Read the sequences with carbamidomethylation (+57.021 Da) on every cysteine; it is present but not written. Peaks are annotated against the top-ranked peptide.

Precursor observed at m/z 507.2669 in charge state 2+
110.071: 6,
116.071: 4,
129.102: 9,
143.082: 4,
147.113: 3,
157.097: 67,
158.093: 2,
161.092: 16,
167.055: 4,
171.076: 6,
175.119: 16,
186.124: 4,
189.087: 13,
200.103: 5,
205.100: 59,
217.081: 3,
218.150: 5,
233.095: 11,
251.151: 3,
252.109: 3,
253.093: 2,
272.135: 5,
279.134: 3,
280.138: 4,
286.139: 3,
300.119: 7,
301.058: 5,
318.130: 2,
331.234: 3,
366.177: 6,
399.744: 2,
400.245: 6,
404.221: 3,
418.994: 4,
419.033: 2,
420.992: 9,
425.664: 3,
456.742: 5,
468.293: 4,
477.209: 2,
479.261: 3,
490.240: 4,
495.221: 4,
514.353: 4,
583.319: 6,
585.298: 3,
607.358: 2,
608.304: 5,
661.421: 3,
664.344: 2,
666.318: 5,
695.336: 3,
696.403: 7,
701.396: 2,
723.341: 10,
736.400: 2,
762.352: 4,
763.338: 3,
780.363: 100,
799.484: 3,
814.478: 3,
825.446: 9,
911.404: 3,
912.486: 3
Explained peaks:
y2 218.15
y3 331.23
y4 468.29
y5 583.32
y6 696.40
y7 825.45
y8 912.49
y8^2 456.74
b2 189.09
b3 318.13
y7-18^2 404.22
b2-18 171.08
b3-18 300.12
a2 161.09
immonium H 110.07
Top hit: TSEIDHLKA
ID confidence: 99%
Other contenders: none close
Elemental formula: C43H72N12O16
Calculated mass: 1012.5189 Da
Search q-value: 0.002
Peptide ends: one end was not made by the enzyme

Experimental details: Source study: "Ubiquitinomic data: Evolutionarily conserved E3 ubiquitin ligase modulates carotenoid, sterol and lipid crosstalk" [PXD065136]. The biological material was derived from Phaffia rhodozyma. Conditions of this sample: strain: CBS 6938; genotype: wild type; material: cells; time: 12 h culture; extract: K-ε-GG ubiquitin remnant peptide enrichment. Cleaved with trypsin. MS/MS on Q Exactive HF-X, fragmentation by HCD.